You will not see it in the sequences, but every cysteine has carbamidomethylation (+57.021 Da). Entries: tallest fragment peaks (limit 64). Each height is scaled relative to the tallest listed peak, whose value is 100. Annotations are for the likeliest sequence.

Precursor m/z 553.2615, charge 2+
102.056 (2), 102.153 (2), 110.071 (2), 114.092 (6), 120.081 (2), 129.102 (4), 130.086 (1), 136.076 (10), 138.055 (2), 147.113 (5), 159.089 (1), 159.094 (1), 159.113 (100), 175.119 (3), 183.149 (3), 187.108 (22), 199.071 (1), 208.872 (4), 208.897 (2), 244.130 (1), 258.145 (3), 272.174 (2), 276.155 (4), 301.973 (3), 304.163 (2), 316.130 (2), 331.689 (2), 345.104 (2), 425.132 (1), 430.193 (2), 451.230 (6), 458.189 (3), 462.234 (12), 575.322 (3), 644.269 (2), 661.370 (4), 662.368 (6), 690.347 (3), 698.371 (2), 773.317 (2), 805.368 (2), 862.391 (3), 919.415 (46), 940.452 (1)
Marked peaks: y1 147.113 | y2 276.155 | y3 462.234 | y4 575.322 | y5 690.347 | y6 805.368 | y7 862.391 | y8 919.415 | b2 187.108 | b3 244.130 | y1-18 129.102 | y1-17 130.086 | y2-18 258.145 | a2 159.113 | internal-WE 316.130 | internal-GGDD 345.104 | imm. E 102.056 | imm. W 159.089
Peptide call: SVGGDDIWEK - secure, 99%
PTMs: none; Error: -0.3 ppm; Explained intensity: 74%; Backbone bonds with an ion: 8 of 9; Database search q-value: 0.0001; Observed mass: 1104.508 Da

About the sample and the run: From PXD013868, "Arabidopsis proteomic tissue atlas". Organism of origin: Arabidopsis thaliana. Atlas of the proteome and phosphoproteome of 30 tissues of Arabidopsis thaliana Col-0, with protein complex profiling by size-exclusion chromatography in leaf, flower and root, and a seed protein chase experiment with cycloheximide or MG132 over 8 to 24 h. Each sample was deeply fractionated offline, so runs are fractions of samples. Digested with trypsin. Spectra were recorded on Q Exactive HF using HCD fragmentation.